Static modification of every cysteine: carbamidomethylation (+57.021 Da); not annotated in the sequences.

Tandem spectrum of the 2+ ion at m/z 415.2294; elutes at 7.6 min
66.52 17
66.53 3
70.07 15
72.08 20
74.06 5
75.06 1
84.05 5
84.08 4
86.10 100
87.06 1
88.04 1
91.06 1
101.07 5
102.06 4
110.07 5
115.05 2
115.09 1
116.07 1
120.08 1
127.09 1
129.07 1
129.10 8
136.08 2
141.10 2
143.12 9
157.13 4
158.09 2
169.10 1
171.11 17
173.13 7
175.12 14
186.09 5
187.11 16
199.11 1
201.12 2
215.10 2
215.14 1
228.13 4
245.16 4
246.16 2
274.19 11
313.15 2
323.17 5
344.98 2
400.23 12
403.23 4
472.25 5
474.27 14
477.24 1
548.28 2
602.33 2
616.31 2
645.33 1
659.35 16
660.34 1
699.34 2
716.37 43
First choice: LGGQAEVR [0.99]
Elemental formula: C34H60N12O12; Theoretical neutral mass: 828.4454 Da; Explained intensity: 66%; Bonds covered: 7 of 7; Protein: histidine kinase (MXAN_6735, Q1CXM1); Species: Myxococcus xanthus; Neutral mass: 828.444 Da; Order not shown by the fragments: none
Peak annotations: 175.12 = y1 | 274.19 = y2 | 403.23 = y3 | 474.27 = y4 | 602.33 = y5 | 659.35 = y6 | 716.37 = y7 | 171.11 = b2 | 228.13 = b3 | 158.09 = y1-NH3 | 699.34 = y7-NH3 | 143.12 = a2 | 87.06 = GG-CO internal | 115.05 = GG internal | 186.09 = GQ internal | 72.08 = immonium V | 84.05 = immonium E-H2O | 86.10 = immonium L/I | 101.07 = immonium Q | 102.06 = immonium E

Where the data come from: The analysed material came from Myxococcus xanthus DK 1622. The sample was digested using trypsin. The peptides were measured on Q Exactive.